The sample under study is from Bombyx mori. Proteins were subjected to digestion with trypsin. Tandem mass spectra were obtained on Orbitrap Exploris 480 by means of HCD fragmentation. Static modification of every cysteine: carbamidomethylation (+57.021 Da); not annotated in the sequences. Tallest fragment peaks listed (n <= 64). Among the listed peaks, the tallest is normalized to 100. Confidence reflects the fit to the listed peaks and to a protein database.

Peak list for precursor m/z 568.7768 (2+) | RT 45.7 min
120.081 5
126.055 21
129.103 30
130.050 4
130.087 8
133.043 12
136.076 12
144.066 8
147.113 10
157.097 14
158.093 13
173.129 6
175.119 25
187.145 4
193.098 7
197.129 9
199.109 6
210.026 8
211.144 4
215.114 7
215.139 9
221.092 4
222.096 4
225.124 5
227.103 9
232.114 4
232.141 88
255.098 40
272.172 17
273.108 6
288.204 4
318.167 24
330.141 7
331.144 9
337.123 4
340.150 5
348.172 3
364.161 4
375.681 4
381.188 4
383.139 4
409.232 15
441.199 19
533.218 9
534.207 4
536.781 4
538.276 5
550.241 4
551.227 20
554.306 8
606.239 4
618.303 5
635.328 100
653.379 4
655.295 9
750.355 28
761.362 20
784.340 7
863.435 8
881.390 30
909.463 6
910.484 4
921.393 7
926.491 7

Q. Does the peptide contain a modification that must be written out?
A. No modification to report.

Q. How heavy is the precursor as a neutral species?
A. 1135.539 Da [(m/z − 1.00728) × 2].

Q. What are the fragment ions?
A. 147.113 y1+ +K, 655.295 y5+, 784.340 y6+ +E, 881.390 y7+ +P, 441.199 y7++, 157.097 b2+ +GV, 130.087 y1-NH3+, 129.103 a2+, 606.239 internal-PESYE, 136.076 imm. Y

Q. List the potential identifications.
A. GVVPESYEEK (almost certain, 99%)

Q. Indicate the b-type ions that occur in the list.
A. b2.